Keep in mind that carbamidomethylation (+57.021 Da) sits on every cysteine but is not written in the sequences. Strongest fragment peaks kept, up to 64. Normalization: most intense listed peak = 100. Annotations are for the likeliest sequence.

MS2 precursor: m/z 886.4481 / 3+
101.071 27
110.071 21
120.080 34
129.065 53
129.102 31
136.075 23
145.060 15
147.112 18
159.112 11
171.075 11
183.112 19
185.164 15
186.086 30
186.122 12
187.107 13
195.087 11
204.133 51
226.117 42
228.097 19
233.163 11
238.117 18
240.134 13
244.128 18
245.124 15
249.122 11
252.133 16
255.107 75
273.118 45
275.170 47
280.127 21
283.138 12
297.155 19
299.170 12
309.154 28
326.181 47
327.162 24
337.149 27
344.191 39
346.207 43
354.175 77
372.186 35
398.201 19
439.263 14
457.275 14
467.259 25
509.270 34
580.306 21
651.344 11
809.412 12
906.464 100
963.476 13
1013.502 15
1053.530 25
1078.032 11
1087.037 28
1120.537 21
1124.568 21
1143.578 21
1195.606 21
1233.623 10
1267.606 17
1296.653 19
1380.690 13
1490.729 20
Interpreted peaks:
147.112: y1 +K
204.133: y2 +G
275.170: y3 +A
346.207: y4 +A
509.270: y5 +Y
580.306: y6 +A
651.344: y7 +A
809.412: y9 +GT
906.464: y10 +P
1053.530: y11 +F
1124.568: y12 +A
1195.606: y13 +A
1296.653: y14 +T
1490.729: y16 +GH
1013.502: y21^2+
1087.037: y22^2+ +F
1143.578: y23^2+ +I
129.065: b2 +GA
186.086: b3 +G
273.118: b4 +S
372.186: b5 +V
129.102: y1-18
186.122: y2-18
187.107: y2-17
1078.032: y22-18^2+
255.107: b4-18
354.175: b5-18
467.259: b6-18
101.071: a2
245.124: a4
344.191: a5
145.060: int. GS
195.087: int. GH
226.117: int. GSV-18
244.128: int. GSV
249.122: int. FT
327.162: int. PGTA
398.201: int. PGTAA
110.071: H immonium
120.080: F immonium
136.075: Y immonium
Best match: GAGSVIFTSTFVGHTAAFPGTAAYAAGK - 99%
Molecular formula: C122H181N31O36
Explained intensity: 75%
Bonds covered: 20 of 27
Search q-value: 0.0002
Neutral mass: 2656.322 Da

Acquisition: Digest: trypsin. Acquisition: HCD on Q Exactive HF.